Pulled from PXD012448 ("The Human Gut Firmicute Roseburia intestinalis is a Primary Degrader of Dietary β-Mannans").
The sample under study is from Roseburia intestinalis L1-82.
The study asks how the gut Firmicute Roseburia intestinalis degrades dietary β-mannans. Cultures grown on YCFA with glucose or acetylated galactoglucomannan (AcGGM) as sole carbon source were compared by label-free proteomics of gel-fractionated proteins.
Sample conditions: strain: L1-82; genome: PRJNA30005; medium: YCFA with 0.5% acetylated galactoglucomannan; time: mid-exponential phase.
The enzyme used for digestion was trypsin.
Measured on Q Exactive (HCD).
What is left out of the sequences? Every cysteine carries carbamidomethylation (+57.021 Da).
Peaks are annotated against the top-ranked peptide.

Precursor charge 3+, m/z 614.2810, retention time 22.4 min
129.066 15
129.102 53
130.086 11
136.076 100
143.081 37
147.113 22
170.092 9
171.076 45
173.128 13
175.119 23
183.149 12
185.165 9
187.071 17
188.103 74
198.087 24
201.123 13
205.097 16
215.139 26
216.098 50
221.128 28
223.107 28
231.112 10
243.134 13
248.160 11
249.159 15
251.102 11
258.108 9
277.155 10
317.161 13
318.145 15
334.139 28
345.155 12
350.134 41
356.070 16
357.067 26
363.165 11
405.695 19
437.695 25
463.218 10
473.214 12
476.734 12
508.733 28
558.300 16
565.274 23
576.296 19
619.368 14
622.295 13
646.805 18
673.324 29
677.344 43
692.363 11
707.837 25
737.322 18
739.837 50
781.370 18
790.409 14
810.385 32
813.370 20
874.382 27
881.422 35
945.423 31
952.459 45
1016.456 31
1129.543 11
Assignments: 175.119 = y1 +R; 622.295 = y5; 737.322 = y6 +D; 874.382 = y7 +H; 437.695 = y7 2+; 945.423 = y8 +A; 473.214 = y8 2+; 1016.456 = y9 +A; 508.733 = y9 2+; 1129.543 = y10 +L; 565.274 = y10 2+; 646.805 = y11 2+ +Y; 739.837 = y13 2+ +GE; 813.370 = y14 2+ +F; 216.098 = b2 +NT; 363.165 = b3 +F; 558.300 = y5-CH4SO; 673.324 = y6-CH4SO; 810.385 = y7-CH4SO; 405.695 = y7-CH4SO 2+; 881.422 = y8-CH4SO; 952.459 = y9-CH4SO; 476.734 = y9-CH4SO 2+; 707.837 = y13-CH4SO 2+; 781.370 = y14-CH4SO 2+; 198.087 = b2-H2O; 345.155 = b3-H2O; 188.103 = a2; 334.139 = internal FGE; 350.134 = internal GEY; 463.218 = internal GEYL; 136.076 = imm(Y)
Best match: NTFGEYLAAHDM(+15.99)TQAR
Reliability: 0.99
PTMs: oxidation on M12 | Molecular formula: C78H117N23O27S | Share of listed intensity explained: 60% | Bonds covered: 10 of 15 | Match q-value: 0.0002 | Species: Roseburia intestinalis | Measured neutral mass: 1839.821 Da | Residues the ladder does not order: N1-T2, G4-E5, M12-A15